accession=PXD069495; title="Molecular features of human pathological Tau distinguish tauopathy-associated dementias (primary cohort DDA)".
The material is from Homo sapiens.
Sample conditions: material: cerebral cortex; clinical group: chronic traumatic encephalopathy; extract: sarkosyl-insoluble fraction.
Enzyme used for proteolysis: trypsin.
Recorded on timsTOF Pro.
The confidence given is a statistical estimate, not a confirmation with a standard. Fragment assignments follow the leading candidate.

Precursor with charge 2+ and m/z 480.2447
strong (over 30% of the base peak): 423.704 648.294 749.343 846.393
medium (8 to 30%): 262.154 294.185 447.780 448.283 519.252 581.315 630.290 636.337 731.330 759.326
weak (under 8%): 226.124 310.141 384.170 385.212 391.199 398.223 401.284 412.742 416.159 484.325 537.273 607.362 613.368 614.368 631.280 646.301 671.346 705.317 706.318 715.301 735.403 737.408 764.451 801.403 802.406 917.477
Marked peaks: 262.154 = y2 | 391.199 = y3 | 519.252 = y4 | 648.294 = y5 | 749.343 = y6 | 846.393 = y7 | 423.704 = y7 2+ | 630.290 = y5-H2O | 631.280 = y5-NH3 | 731.330 = y6-H2O | 294.185 = b3-H2O
Top candidate: LPTEQESR (99%)
Mods: none | Calculated mass: 958.4720 Da | Precursor mass error: +3.0 ppm | Backbone bonds with an ion: 6 of 7 | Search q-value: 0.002 | Protein's organism: Homo sapiens | Observed mass: 958.475 Da